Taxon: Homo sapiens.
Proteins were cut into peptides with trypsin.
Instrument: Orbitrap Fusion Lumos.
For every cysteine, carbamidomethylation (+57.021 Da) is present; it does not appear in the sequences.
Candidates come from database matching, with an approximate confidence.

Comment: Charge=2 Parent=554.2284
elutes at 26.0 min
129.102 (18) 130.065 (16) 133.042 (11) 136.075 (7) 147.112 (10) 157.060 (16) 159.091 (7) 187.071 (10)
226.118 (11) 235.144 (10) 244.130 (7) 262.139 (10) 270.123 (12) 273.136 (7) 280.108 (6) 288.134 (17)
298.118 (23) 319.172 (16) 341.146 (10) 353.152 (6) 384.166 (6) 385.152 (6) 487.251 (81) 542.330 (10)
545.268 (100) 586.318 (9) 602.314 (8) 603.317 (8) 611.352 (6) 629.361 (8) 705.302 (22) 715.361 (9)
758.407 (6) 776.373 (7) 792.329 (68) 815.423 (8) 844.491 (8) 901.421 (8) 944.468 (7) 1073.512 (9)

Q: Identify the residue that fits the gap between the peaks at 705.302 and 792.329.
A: A residue mass of 87.032, that of serine (S), matches the observed gap of 87.027.

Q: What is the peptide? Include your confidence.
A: EWSCPESGR
Certainty: 0.99

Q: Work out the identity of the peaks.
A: Imm-C(cam) 133.042 | Imm-W 159.091 | y5++ 273.136 | a2 288.134 | b2-H2O 298.118 | y3 319.172 | y6++ 353.152 | b3-H2O 385.152 | y5 545.268 | y6 705.302 | y7 792.329

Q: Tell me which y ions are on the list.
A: y3, y5, y6 and y7.

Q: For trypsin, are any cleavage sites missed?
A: No, none.